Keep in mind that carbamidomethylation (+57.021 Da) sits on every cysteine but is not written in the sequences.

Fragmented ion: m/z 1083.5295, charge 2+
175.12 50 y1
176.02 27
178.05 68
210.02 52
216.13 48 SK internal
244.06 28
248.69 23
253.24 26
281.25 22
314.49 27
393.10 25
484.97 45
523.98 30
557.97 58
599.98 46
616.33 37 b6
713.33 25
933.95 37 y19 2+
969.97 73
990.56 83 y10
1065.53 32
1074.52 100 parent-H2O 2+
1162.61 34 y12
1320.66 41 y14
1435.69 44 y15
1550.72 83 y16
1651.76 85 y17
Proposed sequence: EVASKTN(+0.98)DSAGDGTTTASILAR
P(correct): 90%
Modifications: deamidation on N7; Explained intensity: 51%; Bonds covered: 8 of 21; Order taken from the database: E1-A3, S4-K5, S9-A10, G11-D12, G13-A21

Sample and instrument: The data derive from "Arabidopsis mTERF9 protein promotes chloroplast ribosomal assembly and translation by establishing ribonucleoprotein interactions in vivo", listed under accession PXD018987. The sample derives from Arabidopsis thaliana. Proteolysis: trypsin. Data were collected on Q Exactive.